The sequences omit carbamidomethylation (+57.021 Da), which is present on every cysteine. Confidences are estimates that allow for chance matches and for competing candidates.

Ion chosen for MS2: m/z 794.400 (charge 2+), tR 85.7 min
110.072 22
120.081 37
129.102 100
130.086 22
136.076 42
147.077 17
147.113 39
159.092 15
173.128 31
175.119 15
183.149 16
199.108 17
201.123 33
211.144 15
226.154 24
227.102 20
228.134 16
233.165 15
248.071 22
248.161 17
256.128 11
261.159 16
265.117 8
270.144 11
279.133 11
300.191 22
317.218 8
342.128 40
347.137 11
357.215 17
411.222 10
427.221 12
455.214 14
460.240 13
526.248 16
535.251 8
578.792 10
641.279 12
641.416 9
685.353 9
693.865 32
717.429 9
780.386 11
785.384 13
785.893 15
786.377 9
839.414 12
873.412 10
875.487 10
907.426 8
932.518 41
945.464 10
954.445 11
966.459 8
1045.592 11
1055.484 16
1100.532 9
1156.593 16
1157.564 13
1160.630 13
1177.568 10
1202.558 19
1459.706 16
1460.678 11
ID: KSGLFTDVVDDYTK (0.99)
Calculated mass: 1586.7828 Da; Matched intensity: 38%; Bonds covered: 10 of 13; Protein: Methyltransferase type 11 domain-containing protein (NEMVEDRAFT_v1g238915, A7RKE5); Residues whose order the peaks leave open: S2-L4
Peak annotations: 147.11 (y1+), 248.16 (y2+), 411.22 (y3+), 526.25 (y4+), 641.28 (y5+), 839.41 (y7+), 954.45 (y8+), 1055.48 (y9+), 1202.56 (y10+), 1459.71 (y13+), 1177.57 (b11+), 129.10 (y1-H2O+), 130.09 (y1-NH3+), 199.11 (b2-NH3+), 256.13 (b3-NH3+), 785.38 (prec-H2O++), 785.89 (prec-NH3++), 120.08 (immonium F), 136.08 (immonium Y)

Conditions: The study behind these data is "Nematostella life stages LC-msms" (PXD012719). Organism of origin: Nematostella vectensis. The study compares proteomes, especially toxin abundances, across life stages of the sea anemone Nematostella vectensis. Unfertilized eggs (4 replicates) were re-run separately from other stages to avoid carry-over of abundant adult toxins, and one adult female sample was re-run for comparability with the earlier dataset. Digested with trypsin. Precursors were fragmented using HCD; instrument: Q Exactive.